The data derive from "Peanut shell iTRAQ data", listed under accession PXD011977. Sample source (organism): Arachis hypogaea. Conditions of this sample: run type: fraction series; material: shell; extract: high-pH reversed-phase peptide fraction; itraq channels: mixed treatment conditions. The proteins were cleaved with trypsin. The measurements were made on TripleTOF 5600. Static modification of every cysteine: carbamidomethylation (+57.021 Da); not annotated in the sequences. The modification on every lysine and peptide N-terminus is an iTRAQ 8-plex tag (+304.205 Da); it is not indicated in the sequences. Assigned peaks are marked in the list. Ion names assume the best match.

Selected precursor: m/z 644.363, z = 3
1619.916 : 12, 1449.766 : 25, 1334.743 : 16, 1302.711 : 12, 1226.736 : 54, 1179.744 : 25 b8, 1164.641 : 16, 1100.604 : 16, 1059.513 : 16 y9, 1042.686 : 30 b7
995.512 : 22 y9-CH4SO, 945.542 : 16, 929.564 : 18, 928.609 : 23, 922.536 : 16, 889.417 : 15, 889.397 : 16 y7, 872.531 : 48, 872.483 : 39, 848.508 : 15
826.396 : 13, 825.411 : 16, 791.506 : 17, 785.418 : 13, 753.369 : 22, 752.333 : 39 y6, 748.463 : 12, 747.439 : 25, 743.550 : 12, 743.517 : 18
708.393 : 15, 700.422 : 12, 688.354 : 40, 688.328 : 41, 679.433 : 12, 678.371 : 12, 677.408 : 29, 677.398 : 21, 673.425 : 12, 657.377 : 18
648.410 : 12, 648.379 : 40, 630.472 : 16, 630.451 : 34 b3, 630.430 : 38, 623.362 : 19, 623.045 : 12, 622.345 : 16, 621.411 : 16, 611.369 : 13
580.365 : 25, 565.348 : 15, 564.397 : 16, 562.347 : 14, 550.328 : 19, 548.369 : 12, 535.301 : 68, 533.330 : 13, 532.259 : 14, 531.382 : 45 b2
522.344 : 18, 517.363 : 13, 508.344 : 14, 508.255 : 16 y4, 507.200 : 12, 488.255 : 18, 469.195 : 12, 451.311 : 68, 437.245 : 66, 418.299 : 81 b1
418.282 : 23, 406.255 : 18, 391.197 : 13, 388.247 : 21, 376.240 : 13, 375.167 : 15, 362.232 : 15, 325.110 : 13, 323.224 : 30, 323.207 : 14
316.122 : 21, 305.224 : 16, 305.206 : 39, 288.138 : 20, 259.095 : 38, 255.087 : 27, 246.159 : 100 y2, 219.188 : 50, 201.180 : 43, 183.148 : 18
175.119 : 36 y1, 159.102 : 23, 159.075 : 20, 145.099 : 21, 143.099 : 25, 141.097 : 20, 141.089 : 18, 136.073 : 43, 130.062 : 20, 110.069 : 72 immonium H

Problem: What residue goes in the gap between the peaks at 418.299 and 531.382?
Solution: The gap comes to 113.083. The residue that fits is leucine or isoleucine (L/I), residue mass 113.084.

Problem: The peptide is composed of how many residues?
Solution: Peptide length = 14 residues.

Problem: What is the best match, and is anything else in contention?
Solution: ILVIEGLHPM[Oxidation]FDAR
Match confidence: 99%
Next best: n/a

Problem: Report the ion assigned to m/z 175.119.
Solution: m/z 175.119 = y1; the last residue (R), charge 1+.

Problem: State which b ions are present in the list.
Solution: b1, b2, b3, b7 and b8.

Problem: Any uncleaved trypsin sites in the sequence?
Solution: None were missed.

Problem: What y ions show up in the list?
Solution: y1, y2, y4, y6, y7 and y9.